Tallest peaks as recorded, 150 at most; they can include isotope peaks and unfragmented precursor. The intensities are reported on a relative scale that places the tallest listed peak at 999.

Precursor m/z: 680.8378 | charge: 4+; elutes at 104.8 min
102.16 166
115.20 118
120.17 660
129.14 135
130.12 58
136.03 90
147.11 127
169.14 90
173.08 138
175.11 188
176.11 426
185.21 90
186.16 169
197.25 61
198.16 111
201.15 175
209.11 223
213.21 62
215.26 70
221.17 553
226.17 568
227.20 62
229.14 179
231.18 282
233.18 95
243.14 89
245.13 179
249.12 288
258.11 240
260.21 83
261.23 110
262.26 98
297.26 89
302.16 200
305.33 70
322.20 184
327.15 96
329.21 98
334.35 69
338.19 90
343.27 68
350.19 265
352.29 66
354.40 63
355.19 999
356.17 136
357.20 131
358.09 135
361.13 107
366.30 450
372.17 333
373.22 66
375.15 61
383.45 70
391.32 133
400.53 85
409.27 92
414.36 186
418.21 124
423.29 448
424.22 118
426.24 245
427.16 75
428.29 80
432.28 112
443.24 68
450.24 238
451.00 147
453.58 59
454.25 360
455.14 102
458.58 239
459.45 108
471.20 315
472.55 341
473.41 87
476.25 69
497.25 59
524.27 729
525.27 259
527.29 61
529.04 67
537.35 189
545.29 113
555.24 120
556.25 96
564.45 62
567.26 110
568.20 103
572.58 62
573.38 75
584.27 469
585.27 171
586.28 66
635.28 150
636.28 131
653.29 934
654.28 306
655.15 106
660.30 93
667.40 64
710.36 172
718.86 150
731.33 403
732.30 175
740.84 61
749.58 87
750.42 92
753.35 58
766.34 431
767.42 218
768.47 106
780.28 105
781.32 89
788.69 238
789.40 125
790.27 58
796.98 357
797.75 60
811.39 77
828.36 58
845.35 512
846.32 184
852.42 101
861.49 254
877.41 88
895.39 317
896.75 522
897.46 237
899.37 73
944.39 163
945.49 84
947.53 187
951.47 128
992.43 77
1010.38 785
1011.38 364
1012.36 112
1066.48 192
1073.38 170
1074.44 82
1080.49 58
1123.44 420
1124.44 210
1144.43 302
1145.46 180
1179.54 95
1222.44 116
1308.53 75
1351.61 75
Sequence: AHYVLM[Oxidation]NVEAPQEVIDELETTFR
Match probability: 99%
Mods: oxidation on M6
Formula: C120H186N30O40S
Mass error: +2.1 ppm
Cleavages seen: 19 of 22
Precursor neutral mass: 2719.322 Da
Peak labels: imm. F (120.17), imm. Y (136.03), y1 (175.11), b2 (209.11), y2 (322.20), y5^2 (327.15), b6^2 (366.30), b3 (372.17), b3 M+1 (373.22), y3 (423.29), y3 M+1 (424.22), a4 (443.24), b4 (471.20), b8^2 (472.55), y4 (524.27), y4 M+1 (525.27), b9^2 (537.35), b5 (584.27), b5 M+1 (585.27), y5-H2O (635.28), y5 (653.29), y5 M+1 (654.28), y11-H2O^2 (667.40), b6 (731.33), b6 M+1 (732.30), y6 (766.34), y6 M+1 (767.42), b7-NH3 (828.36), b7 (845.35), b7 M+1 (846.32), y7-H2O (877.41), y7 (895.39), b8 (944.39), b8 M+1 (945.49), y8-H2O (992.43), y8 (1010.38), y8 M+1 (1011.38), b9 (1073.38), b9 M+1 (1074.44), y9 (1123.44), y9 M+1 (1124.44), b10 (1144.43), b10 M+1 (1145.46), y10 (1222.44)

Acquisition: This one is from Salmonella phage SPN3US. Conditions of this sample: material: cells; medium: M9CA medium with glucose. The protease here was trypsin. These spectra were measured on Orbitrap Fusion Lumos. Fragment masses are of low resolution, good to about 0.5 m/z.